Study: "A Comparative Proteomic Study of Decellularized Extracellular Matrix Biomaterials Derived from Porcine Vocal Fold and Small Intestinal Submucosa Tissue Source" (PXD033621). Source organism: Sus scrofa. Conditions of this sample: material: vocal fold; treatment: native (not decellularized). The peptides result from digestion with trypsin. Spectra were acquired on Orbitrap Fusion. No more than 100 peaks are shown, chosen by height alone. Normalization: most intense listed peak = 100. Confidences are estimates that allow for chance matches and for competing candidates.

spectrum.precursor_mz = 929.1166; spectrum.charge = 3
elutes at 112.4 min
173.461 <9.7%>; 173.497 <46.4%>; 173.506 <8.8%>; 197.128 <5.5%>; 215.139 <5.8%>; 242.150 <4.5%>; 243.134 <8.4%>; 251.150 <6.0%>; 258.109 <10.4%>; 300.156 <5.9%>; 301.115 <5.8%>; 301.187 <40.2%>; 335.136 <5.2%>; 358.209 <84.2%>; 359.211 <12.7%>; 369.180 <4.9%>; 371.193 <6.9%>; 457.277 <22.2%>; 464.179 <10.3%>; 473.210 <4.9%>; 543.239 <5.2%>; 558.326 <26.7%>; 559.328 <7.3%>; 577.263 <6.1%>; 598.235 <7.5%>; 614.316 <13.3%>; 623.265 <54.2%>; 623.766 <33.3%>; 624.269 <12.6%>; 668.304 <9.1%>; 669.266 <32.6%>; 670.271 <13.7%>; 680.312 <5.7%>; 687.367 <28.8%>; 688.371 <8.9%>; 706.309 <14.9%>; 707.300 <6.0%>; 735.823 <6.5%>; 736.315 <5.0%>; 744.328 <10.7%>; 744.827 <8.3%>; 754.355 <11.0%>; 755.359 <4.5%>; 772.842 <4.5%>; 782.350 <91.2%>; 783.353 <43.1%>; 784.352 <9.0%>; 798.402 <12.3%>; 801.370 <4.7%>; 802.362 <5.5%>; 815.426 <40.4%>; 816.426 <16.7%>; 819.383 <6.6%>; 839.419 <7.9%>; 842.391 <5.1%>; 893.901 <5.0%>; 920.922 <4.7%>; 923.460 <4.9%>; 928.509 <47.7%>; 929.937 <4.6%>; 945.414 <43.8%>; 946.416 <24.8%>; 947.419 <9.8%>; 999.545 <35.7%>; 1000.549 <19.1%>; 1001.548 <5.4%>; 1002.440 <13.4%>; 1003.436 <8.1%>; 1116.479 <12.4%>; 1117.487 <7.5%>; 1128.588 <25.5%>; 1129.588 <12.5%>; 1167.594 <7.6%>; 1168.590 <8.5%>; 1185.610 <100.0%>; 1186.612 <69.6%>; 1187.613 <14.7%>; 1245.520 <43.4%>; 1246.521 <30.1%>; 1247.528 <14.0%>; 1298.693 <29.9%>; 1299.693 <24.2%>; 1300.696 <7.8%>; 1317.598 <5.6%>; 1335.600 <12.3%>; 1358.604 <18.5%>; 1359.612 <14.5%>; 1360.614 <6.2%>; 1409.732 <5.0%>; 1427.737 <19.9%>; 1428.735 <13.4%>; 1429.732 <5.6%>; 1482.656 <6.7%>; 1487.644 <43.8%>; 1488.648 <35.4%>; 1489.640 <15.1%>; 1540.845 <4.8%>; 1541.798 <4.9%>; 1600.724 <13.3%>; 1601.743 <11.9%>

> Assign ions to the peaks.
301.187 = y3 +PGK | 358.209 = y4 +G | 457.277 = y5 +V | 558.326 = y6 +T | 687.367 = y7 +E | 815.426 = y8 +Q | 999.545 = y10 +AL | 1128.588 = y11 +E | 1185.610 = y12 +G | 1298.693 = y13 +I | 1427.737 = y14 +E | 251.150 = b2 +HI | 598.235 = b5 +DC(+58.01)A | 669.266 = b6 +A | 335.136 = b6++ | 782.350 = b7 +I | 945.414 = b8 +Y | 473.210 = b8++ | 1002.440 = b9 +G | 1116.479 = b10 +N | 1245.520 = b11 +E | 623.265 = b11++ | 1358.604 = b12 +L | 1487.644 = b13 +E | 744.328 = b13++ | 1600.724 = b14 +I | 893.901 = b16++ +GE | 798.402 = y8-NH3 | 1167.594 = y12-H2O | 1168.590 = y12-NH3 | 1409.732 = y14-H2O | 754.355 = a7 | 215.139 = internal EL-CO | 242.150 = internal LQ | 243.134 = internal EL | 258.109 = internal QE | 300.156 = internal EIG | 301.115 = internal GNE | 371.193 = internal LQE | 464.179 = internal YGNE | 359.211 = y4 iso1 | 559.328 = y6 iso1 | 623.766 = b11++ iso1 | 624.269 = b11++ iso2 | 670.271 = b6 iso1 | 688.371 = y7 iso1 | 744.827 = b13++ iso1 | 755.359 = a7 iso1 | 783.353 = b7 iso1 | 784.352 = b7 iso2 | 816.426 = y8 iso1 | 946.416 = b8 iso1 | 947.419 = b8 iso2 | 1000.549 = y10 iso1 | 1001.548 = y10 iso2 | 1003.436 = b9 iso1 | 1117.487 = b10 iso1 | 1129.588 = y11 iso1 | 1186.612 = y12 iso1 | 1187.613 = y12 iso2 | 1246.521 = b11 iso1 | 1247.528 = b11 iso2 | 1299.693 = y13 iso1 | 1300.696 = y13 iso2 | 1359.612 = b12 iso1 | 1360.614 = b12 iso2 | 1428.735 = y14 iso1 | 1429.732 = y14 iso2 | 1488.648 = b13 iso1 | 1489.640 = b13 iso2

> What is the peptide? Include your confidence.
HIDC(+58.01)AAIYGNELEIGEALQETVGPGK (high, 99%)